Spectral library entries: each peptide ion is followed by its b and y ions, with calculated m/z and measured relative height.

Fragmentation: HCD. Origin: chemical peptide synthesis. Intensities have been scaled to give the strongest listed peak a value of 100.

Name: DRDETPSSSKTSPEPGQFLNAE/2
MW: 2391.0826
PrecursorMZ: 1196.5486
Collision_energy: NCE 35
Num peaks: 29
148.06 3 y(1)
219.10 8 y(2)
272.14 16 b(2)
387.16 29 b(3)
516.20 52 b(4)
593.29 7 y(5)
602.78 3 b(11)^2+
617.25 90 b(5)
646.29 4 b(12)^2+
714.31 3 b(6)
759.34 9 b(14)^2+
801.34 17 b(7)
836.38 9 b(16)^2+
875.43 100 y(8)
888.37 25 b(8)
900.41 33 b(17)^2+
973.94 21 b(18)^2+
975.40 17 b(9)
1004.47 4 y(9)
1030.48 14 b(19)^2+
1087.50 23 b(20)^2+
1101.52 23 y(10)
1103.50 42 b(10)
1123.02 9 b(21)^2+
1139.04 8 y(21)^2+
1188.55 10 y(11)
1204.54 15 b(11)
1291.58 20 b(12)
1517.67 15 b(14)

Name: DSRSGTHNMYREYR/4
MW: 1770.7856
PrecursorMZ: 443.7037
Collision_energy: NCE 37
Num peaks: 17
175.12 100 y(1)
203.07 5 b(2)
312.17 3 y(4)^2+
338.18 46 y(2)
359.17 8 b(3)
371.17 10 b(7)^2+
390.18 24 y(8)^3+
393.70 10 y(5)^2+
428.19 11 b(8)^2+
459.22 26 y(6)^2+
467.22 16 y(3)
503.22 14 b(5)
516.24 93 y(7)^2+
552.93 5 y(13)^3+
584.77 21 y(8)^2+
604.27 22 b(6)
707.32 6 y(11)^2+

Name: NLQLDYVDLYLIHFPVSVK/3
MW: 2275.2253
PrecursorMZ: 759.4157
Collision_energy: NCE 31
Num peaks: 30
147.11 40 y(1)
228.13 63 b(2)
246.18 14 y(2)
333.21 28 y(3)
356.19 81 b(3)
407.23 15 y(7)^2+
432.28 5 y(4)
463.78 6 y(8)^2+
469.28 7 b(4)
520.32 10 y(9)^2+
529.33 100 y(5)
601.85 10 y(10)^2+
658.39 22 y(11)^2+
676.40 60 y(6)
715.91 30 y(12)^2+
747.37 5 b(6)
765.44 34 y(13)^2+
813.46 85 y(7)
846.97 22 y(14)^2+
874.46 5 b(14)^2+
904.49 44 y(15)^2+
926.55 65 y(8)
961.03 27 y(16)^2+
1025.06 7 y(17)^2+
1039.63 51 y(9)
1081.60 5 y(18)^2+
1202.69 42 y(10)
1315.78 17 y(11)
1430.80 35 y(12)
1529.87 12 y(13)

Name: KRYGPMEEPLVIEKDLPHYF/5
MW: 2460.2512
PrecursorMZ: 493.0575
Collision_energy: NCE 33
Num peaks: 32
166.09 21 y(1)
245.13 1 b(6)^3+
285.20 3 b(2)
301.67 3 b(5)^2+
329.15 19 y(2)
331.16 1 b(8)^3+
367.19 16 b(6)^2+
387.87 1 y(9)^3+
431.72 36 b(7)^2+
448.27 1 b(3)
460.24 10 y(7)^2+
466.21 10 y(3)
490.94 4 y(12)^3+
496.24 100 b(8)^2+
505.29 6 b(4)
524.76 11 y(8)^2+
544.76 62 b(9)^2+
563.26 25 y(4)
581.30 25 y(9)^2+
601.31 22 b(10)^2+
630.83 25 y(10)^2+
650.84 2 b(11)^2+
676.35 4 y(5)
687.38 2 y(11)^2+
733.38 8 b(6)
735.90 2 y(12)^2+
791.37 8 y(6)
862.42 6 b(7)
919.47 8 y(7)
991.47 4 b(8)
1048.51 9 y(8)
1161.59 1 y(9)

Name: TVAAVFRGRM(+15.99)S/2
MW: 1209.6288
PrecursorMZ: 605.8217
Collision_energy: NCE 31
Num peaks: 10
106.05 5 y(1)
201.12 100 b(2)
272.16 47 b(3)
343.20 43 b(4)
466.21 18 y(4)
479.78 65 b(9)^2+
505.76 11 y(9)^2+
553.30 45 b(10)^2+
745.44 15 b(7)
1010.52 13 y(9)

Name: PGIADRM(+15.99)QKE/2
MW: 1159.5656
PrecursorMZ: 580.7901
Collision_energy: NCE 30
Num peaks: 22
148.06 5 y(1)
155.08 41 b(2)
268.17 25 b(3)
276.16 15 y(2)
339.20 10 b(4)
354.18 1 y(5)^2+
404.21 2 y(3)
443.22 6 b(8)^2+
447.21 3 y(7)^2+
454.23 21 b(5)
503.75 12 y(8)^2+
507.26 100 b(9)^2+
532.26 26 y(9)^2+
551.25 2 y(4)
610.33 4 b(6)
707.35 14 y(5)
757.37 3 b(7)
822.38 12 y(6)
885.42 13 b(8)
893.41 26 y(7)
1006.50 4 y(8)
1063.52 11 y(9)

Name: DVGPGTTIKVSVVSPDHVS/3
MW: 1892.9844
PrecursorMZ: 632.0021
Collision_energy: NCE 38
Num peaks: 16
106.05 68 y(1)
205.12 24 y(2)
215.10 92 b(2)
272.12 24 b(3)
277.63 21 y(5)^2+
321.15 14 y(6)^2+
342.18 71 y(3)
369.18 13 b(4)
554.26 92 y(5)
641.29 100 y(6)
740.36 50 y(7)
741.38 25 b(8)
840.45 23 y(17)^2+
926.46 39 y(9)
1025.53 16 y(10)
1153.62 21 y(11)

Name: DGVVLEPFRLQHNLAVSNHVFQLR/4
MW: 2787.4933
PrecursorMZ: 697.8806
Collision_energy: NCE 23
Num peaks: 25
173.06 6 b(2)
175.12 3 y(1)
272.12 77 b(3)
371.19 36 b(4)
400.23 1 y(6)^2+
457.25 2 y(7)^2+
484.28 13 b(5)
512.28 5 y(13)^3+
563.33 14 y(4)
585.82 3 y(10)^2+
613.32 10 b(6)
642.36 4 y(11)^2+
662.40 7 y(5)
696.38 4 b(12)^2+
699.39 5 y(12)^2+
709.71 8 b(19)^3+
710.37 8 b(7)
726.07 82 y(18)^3+
742.73 9 b(20)^3+
753.40 2 b(13)^2+
767.92 4 y(13)^2+
769.08 65 y(19)^3+
806.78 100 y(20)^3+
834.44 5 b(22)^3+
839.80 95 y(21)^3+

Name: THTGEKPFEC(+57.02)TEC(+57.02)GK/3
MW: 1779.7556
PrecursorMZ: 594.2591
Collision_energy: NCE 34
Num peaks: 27
147.11 11 y(1)
204.13 15 y(2)
239.11 100 b(2)
340.16 11 b(3)
364.16 25 y(3)
376.19 3 b(7)^2+
377.65 1 y(6)^2+
397.18 2 b(4)
449.72 3 b(8)^2+
493.21 7 y(4)
514.25 2 b(9)^2+
526.23 6 b(5)
564.23 16 y(9)^2+
594.26 46 y(5)
594.26 46 b(10)^2+
628.28 13 y(10)^2+
654.32 4 b(6)
692.80 1 y(11)^2+
709.31 1 b(12)^2+
721.31 11 y(12)^2+
754.29 17 y(6)
771.83 46 y(13)^2+
840.36 1 y(14)^2+
883.33 15 y(7)
1030.40 10 y(8)
1127.45 38 y(9)
1255.54 2 y(10)

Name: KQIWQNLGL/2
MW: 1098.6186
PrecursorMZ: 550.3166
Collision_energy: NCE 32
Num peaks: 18
132.10 62 y(1)
189.12 96 y(2)
257.16 12 b(2)
278.67 5 b(4)^2+
302.21 11 y(3)
342.70 13 b(5)^2+
370.24 65 b(3)
399.72 14 b(6)^2+
416.25 6 y(4)
456.26 7 b(7)^2+
484.77 3 b(8)^2+
544.31 4 y(5)
556.32 34 b(4)
684.38 55 b(5)
730.39 3 y(6)
798.43 100 b(6)
911.51 33 b(7)
968.53 19 b(8)

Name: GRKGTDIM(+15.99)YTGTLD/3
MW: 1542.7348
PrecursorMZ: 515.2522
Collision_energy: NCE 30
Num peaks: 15
134.04 100 y(1)
214.13 7 b(2)
247.13 41 y(2)
308.16 3 b(6)^2+
364.71 3 b(7)^2+
438.22 15 b(8)^2+
519.76 24 b(9)^2+
570.28 23 b(10)^2+
598.79 40 b(11)^2+
615.32 16 b(6)
649.31 82 b(12)^2+
705.86 15 b(13)^2+
728.40 12 b(7)
875.44 12 b(8)
1038.50 6 b(9)